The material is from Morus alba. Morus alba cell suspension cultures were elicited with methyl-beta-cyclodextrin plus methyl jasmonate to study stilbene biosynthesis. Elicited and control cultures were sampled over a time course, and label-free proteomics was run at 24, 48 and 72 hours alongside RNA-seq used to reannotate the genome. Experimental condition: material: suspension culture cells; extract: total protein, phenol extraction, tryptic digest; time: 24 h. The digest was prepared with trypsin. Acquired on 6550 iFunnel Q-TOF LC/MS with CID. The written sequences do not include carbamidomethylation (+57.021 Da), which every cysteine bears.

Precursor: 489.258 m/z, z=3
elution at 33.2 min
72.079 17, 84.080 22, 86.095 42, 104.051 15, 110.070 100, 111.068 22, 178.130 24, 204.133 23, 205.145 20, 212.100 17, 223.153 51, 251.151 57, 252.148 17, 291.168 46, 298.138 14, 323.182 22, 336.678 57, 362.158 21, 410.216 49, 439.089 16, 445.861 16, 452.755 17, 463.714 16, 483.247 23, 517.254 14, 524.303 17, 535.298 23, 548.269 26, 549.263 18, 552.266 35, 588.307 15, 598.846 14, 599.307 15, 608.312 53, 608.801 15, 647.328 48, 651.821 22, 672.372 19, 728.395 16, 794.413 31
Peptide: HLINGHFVDAASGK (confidence 99%)
Intensity explained: 65% | Source protein: aldehyde dehydrogenase (NAD(+)) (L484_014994, W9RMT5) | Residues: 68-81 | Precursor neutral mass: 1464.752 Da
Peaks accounted for:
204.13 → y2
291.17 → y3
548.27 → y6
647.33 → y7
794.41 → y8
608.31 → y12(2+)
251.15 → b2
535.30 → b5
336.68 → b6(2+)
410.22 → b7(2+)
588.31 → b11(2+)
599.31 → y12-H2O(2+)
651.82 → b13-NH3(2+)
223.15 → a2
483.25 → p-H2O(3+)
72.08 → Imm-V
84.08 → Imm-K-NH3
86.10 → Imm-L/I
110.07 → Imm-H